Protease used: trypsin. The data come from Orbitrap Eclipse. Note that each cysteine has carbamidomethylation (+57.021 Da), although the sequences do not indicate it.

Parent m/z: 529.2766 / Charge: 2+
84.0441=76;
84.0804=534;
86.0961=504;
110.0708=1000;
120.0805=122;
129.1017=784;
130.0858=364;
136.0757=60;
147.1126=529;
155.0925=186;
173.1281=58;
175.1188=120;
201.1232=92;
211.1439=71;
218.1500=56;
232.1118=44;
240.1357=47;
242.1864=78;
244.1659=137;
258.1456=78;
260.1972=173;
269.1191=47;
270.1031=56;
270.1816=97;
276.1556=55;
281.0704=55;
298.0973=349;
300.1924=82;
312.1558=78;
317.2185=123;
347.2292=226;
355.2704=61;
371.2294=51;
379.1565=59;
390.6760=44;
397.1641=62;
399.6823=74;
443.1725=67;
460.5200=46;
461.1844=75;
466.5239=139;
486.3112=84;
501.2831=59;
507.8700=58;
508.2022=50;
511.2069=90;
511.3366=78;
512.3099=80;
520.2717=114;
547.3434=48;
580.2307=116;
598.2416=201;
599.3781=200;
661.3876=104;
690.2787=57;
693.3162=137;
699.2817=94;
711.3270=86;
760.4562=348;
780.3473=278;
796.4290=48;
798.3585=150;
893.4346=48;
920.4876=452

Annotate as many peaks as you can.
147.1126 is y1; 260.1972 is y2; 347.2292 is y3; 547.3434 is y5; 661.3876 is y6; 760.4562 is y7; 920.4876 is y8; 298.0973 is b2; 397.1641 is b3; 511.2069 is b4; 598.2416 is b5; 711.3270 is b6; 798.3585 is b7; 399.6823 is b7 2+; 129.1017 is y1-H2O; 130.0858 is y1-NH3; 242.1864 is y2-H2O; 379.1565 is b3-H2O; 580.2307 is b5-H2O; 693.3162 is b6-H2O; 780.3473 is b7-H2O; 390.6760 is b7-H2O 2+; 893.4346 is b8-H2O; 270.1031 is a2; 520.2717 is prec-H2O 2+; 173.1281 is SI-CO internal; 201.1232 is SI internal; 461.1844 is CVNS internal; 84.0804 is imm. K-NH3; 86.0961 is imm. L/I; 110.0708 is imm. H

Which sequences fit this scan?
HCVNSISLK (near certain)

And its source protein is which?
Peptide-methionine (R)-S-oxide reductase (KIW84_072686, A0A9D4VLN2, Pisum sativum), residues 195 to 203.